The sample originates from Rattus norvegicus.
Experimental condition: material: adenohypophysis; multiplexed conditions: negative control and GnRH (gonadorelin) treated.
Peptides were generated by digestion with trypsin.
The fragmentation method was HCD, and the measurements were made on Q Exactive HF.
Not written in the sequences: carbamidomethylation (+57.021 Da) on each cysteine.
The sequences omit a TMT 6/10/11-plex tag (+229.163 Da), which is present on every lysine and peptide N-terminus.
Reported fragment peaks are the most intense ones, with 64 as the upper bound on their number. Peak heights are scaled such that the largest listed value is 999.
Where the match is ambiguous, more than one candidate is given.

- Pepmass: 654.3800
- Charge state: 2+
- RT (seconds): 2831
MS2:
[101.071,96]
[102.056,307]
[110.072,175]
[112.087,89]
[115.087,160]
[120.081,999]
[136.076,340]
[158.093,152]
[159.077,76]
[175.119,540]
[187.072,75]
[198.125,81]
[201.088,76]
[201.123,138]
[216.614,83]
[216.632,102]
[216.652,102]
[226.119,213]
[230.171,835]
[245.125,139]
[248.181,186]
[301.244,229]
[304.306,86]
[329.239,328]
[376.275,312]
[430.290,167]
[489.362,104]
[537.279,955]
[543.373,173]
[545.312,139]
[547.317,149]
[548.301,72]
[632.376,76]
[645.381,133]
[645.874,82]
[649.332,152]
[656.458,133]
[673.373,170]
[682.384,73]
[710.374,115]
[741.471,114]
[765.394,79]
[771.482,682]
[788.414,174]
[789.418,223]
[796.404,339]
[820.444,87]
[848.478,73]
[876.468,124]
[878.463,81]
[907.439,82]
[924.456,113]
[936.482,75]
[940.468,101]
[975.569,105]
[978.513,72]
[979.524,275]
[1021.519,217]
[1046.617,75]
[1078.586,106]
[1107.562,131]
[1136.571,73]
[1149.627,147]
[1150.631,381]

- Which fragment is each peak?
  175.119 y(1) +R | 537.279 y(5) | 765.394 y(7) +LD | 878.463 y(8) +L | 979.524 y(9) +T | 329.239 b(1) +V | 430.290 b(2) +T | 543.373 b(3) +L | 656.458 b(4) +L | 771.482 b(5) +D | 975.569 b(7) +FG | 1046.617 b(8) +A | 158.093 y(1)-17 | 245.125 y(2)-17 | 301.244 a(1) | 645.381 parent-18^2+ | 645.874 parent-17^2+ | 159.077 AS internal | 112.087 imm. R-17 | 120.081 imm. F | 230.171 cleaved tag

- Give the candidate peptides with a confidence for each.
  - VTLLDFGASR (99%)